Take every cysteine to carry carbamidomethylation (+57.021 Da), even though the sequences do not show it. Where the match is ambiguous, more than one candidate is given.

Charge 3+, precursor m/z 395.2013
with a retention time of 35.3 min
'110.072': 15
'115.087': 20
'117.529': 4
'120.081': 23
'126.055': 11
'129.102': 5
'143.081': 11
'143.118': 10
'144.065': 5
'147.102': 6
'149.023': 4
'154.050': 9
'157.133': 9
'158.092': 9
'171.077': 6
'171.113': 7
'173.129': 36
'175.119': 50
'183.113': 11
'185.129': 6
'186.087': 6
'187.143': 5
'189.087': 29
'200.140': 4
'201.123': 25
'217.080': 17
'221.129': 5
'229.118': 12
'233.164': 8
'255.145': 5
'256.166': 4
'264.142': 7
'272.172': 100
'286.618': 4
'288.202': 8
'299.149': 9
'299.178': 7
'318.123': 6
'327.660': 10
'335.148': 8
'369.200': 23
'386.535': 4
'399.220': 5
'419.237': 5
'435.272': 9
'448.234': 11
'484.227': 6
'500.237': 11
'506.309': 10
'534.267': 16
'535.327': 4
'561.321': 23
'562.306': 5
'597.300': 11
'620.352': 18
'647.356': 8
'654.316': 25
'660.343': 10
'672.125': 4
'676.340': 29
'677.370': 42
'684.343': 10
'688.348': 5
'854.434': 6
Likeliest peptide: SELSIGPMGHR (confidence 0.99)
Molecular formula: C49H82N16O16S | Monoisotopic mass: 1182.5815 Da | Cleavages seen: 7 of 10 | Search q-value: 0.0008 | Organism: Chlamydomonas reinhardtii
Assignments:
'110.072': 15 [imm. H]
'115.087': 20 [?]
'117.529': 4 [?]
'120.081': 23 [?]
'126.055': 11 [?]
'129.102': 5 [?]
'143.081': 11 [?]
'143.118': 10 [?]
'144.065': 5 [?]
'147.102': 6 [?]
'149.023': 4 [?]
'154.050': 9 [?]
'157.133': 9 [?]
'158.092': 9 [y1-NH3]
'171.077': 6 [?]
'171.113': 7 [?]
'173.129': 36 [?]
'175.119': 50 [y1]
'183.113': 11 [?]
'185.129': 6 [?]
'186.087': 6 [?]
'187.143': 5 [?]
'189.087': 29 [a2]
'200.140': 4 [?]
'201.123': 25 [?]
'217.080': 17 [b2]
'221.129': 5 [?]
'229.118': 12 [?]
'233.164': 8 [?]
'255.145': 5 [?]
'256.166': 4 [?]
'264.142': 7 [?]
'272.172': 100 [?]
'286.618': 4 [?]
'288.202': 8 [?]
'299.149': 9 [y5++]
'299.178': 7 [?]
'318.123': 6 [?]
'327.660': 10 [y6++]
'335.148': 8 [?]
'369.200': 23 [y3]
'386.535': 4 [?]
'399.220': 5 [?]
'419.237': 5 [?]
'435.272': 9 [?]
'448.234': 11 [?]
'484.227': 6 [?]
'500.237': 11 [y4]
'506.309': 10 [?]
'534.267': 16 [?]
'535.327': 4 [?]
'561.321': 23 [?]
'562.306': 5 [?]
'597.300': 11 [y5]
'620.352': 18 [?]
'647.356': 8 [?]
'654.316': 25 [y6]
'660.343': 10 [?]
'672.125': 4 [?]
'676.340': 29 [?]
'677.370': 42 [?]
'684.343': 10 [?]
'688.348': 5 [?]
'854.434': 6 [y8]

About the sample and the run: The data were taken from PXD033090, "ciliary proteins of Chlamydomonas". The origin of the sample is Chlamydomonas reinhardtii. The proteins had been digested by trypsin. Instrument and fragmentation method: Q Exactive HF, HCD.